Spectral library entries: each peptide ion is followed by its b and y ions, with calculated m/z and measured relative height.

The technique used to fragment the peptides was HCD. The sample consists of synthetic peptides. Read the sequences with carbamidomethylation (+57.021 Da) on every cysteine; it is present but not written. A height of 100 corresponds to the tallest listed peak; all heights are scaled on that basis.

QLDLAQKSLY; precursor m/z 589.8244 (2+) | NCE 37
182.081	100	y1
242.150	22	b2
295.165	19	y2
357.177	27	b3
470.261	4	b4
510.292	81	y4
541.298	15	b5
638.351	15	y5
669.357	10	b6
709.388	24	y6
822.472	7	y7
884.484	4	b8
937.499	10	y8

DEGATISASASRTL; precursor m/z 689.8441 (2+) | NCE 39
233.150	5	y2
245.077	62	b2
302.098	77	b3
373.135	13	b4
389.251	5	y3
474.183	6	b5
476.283	9	y4
547.320	11	y5
634.352	27	y6
705.389	27	y7
792.421	100	y8
905.505	29	y9
1006.553	30	y10
1077.590	3	y11
1134.611	8	y12

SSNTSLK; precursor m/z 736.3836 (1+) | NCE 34
147.113	45	y1
175.071	11	b2
260.197	61	y2
289.114	22	b3
347.229	100	y3
390.162	55	b4
448.277	61	y4
477.194	35	b5
562.320	35	y5
590.278	12	b6
649.352	15	y6

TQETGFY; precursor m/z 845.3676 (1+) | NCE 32
182.081	11	y1
230.114	100	b2
329.150	25	y2
359.156	48	b3
460.204	8	b4
487.219	8	y4
517.225	14	b5
664.294	4	b6

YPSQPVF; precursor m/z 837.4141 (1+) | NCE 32
166.086	9	y1
261.123	60	b2
265.155	30	y2
348.155	46	b3
362.207	96	y3
476.214	100	b4
573.267	9	b5
672.335	24	b6
674.351	16	y6

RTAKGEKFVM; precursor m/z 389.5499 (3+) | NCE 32
150.058	100	y1
249.127	10	y2
257.658	7	b5^2+
258.156	28	b2
322.180	7	b6^2+
329.193	57	b3
386.227	61	b7^2+
457.288	23	b4
459.761	66	b8^2+
509.296	40	b9^2+
514.310	5	b5
524.290	5	y4
643.352	24	b6
710.354	8	y6
771.447	22	b7
918.516	6	b8

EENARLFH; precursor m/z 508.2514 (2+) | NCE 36
156.077	100	y1
259.092	4	b2
303.145	12	y2
379.209	5	y6^2+
416.229	3	y3
572.330	3	y4
600.274	16	b5
643.367	10	y5
713.358	11	b6
757.410	30	y6
860.426	18	b7
886.453	9	y7

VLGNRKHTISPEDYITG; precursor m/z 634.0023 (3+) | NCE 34
177.087	79	y2
213.160	6	b2
270.181	1	b3
290.171	2	y3
453.767	1	b8^2+
510.309	6	b9^2+
540.325	4	b5
553.825	10	b10^2+
666.873	9	b12^2+
668.420	7	b6
724.386	100	b13^2+
805.479	6	b7
805.918	76	b14^2+
844.424	2	y15^2+
862.460	15	b15^2+
906.527	3	b8
1019.611	9	b9
1106.643	7	b10
1447.765	1	b13